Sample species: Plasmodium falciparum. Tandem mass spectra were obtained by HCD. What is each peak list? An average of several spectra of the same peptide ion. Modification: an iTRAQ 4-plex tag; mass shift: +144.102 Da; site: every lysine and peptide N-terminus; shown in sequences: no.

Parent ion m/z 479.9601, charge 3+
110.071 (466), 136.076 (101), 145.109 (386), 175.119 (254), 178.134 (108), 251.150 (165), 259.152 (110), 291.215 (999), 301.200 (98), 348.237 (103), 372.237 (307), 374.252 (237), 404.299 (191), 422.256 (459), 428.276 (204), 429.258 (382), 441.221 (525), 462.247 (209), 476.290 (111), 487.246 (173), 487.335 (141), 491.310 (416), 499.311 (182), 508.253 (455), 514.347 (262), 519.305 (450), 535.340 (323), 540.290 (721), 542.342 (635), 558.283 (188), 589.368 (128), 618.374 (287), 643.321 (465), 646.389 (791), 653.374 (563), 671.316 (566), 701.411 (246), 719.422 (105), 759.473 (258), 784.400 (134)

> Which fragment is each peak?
[(175.119, "y1"), (589.368, "y5"), (646.389, "y6"), (759.473, "y7"), (259.152, "b1"), (372.237, "b2"), (429.258, "b3"), (542.342, "b4"), (514.347, "a4"), (110.071, "imm(H)"), (145.109, "whole tag")]

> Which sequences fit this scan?
  NIGLHLGLTSLR [high]